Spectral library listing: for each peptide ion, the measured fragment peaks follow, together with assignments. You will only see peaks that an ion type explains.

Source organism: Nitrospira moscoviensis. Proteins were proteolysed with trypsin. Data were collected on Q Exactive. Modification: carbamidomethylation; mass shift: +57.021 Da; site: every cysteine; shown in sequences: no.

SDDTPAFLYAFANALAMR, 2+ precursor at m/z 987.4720
141.102 15 int(PA-CO)
169.096 55 int(PA)
175.070 7 a2
175.118 30 y1
203.065 20 b2
217.081 22 int(DT)
261.159 8 int(FL)
306.158 6 y2
316.164 59 int(PAF)
318.091 20 b3
332.109 6 int(DDT)
377.194 15 y3
401.127 11 b4-H2O
419.140 16 b4
429.249 21 int(PAFL)
490.280 9 y4
561.318 7 y5
569.217 13 b6-H2O
592.312 7 int(PAFLY)
675.361 17 y6
716.291 7 b7-H2O
746.398 32 y7
893.461 44 y8
964.498 74 y9
1127.561 100 y10
1240.643 67 y11
1387.713 38 y12
1458.745 12 y13
1555.799 40 y14
ID confidence: confident, 99%

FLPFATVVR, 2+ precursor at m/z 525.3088
74.060 11 imm. T
86.097 100 imm. L/I
120.080 93 imm. F
175.118 33 y1
217.132 69 int(PF-CO)
233.164 70 a2
245.126 28 int(PF)
257.160 6 y2-NH3
261.158 7 b2
316.164 10 int(PFA)
373.255 10 y3
395.233 39 y7 2+
474.301 16 y4
545.337 73 y5
692.405 65 y6
789.462 63 y7
ID confidence: confident, 99%

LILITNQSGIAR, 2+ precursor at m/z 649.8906
175.118 16 y1
199.180 100 a2
215.139 3 int(IT)
227.174 88 b2
246.155 6 y2
310.211 2 int(LIT-H2O)
328.221 4 int(LIT)
340.258 26 b3
344.155 2 int(TNQ)
416.259 4 y4
503.289 11 y5
631.352 9 y6
745.391 19 y7
829.405 5 y8-NH3
846.438 62 y8
942.488 2 y9-NH3
959.520 31 y9
1055.576 4 y10-NH3
1072.603 34 y10
ID confidence: confident, 99%

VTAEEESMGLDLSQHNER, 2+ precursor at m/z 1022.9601
173.091 26 int(TA)
175.118 19 y1
183.112 38 b2-H2O
201.087 28 int(AE)
201.123 17 b2
254.150 38 b3-H2O
259.090 29 int(EE)
555.267 22 y4
770.352 53 y6
883.430 69 y7
998.464 31 y8
1168.567 100 y10
1299.614 51 y11
1386.640 57 y12
ID confidence: confident, 99%